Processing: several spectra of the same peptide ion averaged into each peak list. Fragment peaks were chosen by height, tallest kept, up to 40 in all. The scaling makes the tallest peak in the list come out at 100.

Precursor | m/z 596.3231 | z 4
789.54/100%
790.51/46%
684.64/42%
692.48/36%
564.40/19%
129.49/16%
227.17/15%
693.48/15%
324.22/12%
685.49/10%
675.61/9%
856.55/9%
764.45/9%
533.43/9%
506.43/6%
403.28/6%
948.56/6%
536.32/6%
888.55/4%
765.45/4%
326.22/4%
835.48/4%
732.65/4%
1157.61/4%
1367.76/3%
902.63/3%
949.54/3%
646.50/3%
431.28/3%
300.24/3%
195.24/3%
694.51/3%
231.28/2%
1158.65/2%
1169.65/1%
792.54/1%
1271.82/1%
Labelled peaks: y4 (506.43), y6 +EG (692.48), y7 +P (789.54), y8 +L (902.63), b4 (533.43), b7 +PPE (856.55), b12 (1367.76), b12^2 (684.64), b15^3 +LLP (564.40), b12-H2O^2 or b18^3 (675.61), y6 iso1 (693.48), y7 iso1 (790.51)
Call: KFEKPPEPDLDALLPEGFLAR (prob. 0.90)
PTMs: none
Molecular formula: C111H172N26O32
Bond coverage: 7 of 20
Residues the ladder does not order: K1-K4, P5-E7, P8-A12, E16-G17, F18-R21

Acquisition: Taxonomy: Zea mays. Tandem mass spectra were obtained by HCD. Fragment masses are of low resolution, good to about 0.5 m/z.